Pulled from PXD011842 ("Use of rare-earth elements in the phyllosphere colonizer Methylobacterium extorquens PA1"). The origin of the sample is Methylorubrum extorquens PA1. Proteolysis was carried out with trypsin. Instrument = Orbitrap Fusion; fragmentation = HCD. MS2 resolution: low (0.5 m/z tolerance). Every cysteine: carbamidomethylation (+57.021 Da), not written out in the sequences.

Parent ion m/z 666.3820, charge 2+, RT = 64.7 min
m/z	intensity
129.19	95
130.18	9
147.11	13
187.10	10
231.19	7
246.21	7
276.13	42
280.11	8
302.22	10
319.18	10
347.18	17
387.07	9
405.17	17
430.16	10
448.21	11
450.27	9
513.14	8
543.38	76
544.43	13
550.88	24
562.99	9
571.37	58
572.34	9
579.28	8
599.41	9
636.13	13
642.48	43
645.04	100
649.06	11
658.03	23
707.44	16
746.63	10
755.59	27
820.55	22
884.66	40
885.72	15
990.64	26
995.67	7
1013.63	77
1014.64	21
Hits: {"[Carbamyl]-FKEEIVPVTVK": "fair, 75%"}
Observed mass: 1330.749 Da
Annotated peaks: {"129.19": "y1-H2O", "147.11": "y1", "246.21": "y2", "302.22": "b2-NH3", "319.18": "b2", "347.18": "y3", "430.16": "b3-H2O", "448.21": "b3", "543.38": "y5", "544.43": "y5+i", "571.37": "y10²⁺", "642.48": "y6", "755.59": "y7", "884.66": "y8", "885.72": "y8+i", "995.67": "y9-H2O", "1013.63": "y9", "1014.64": "y9+i"}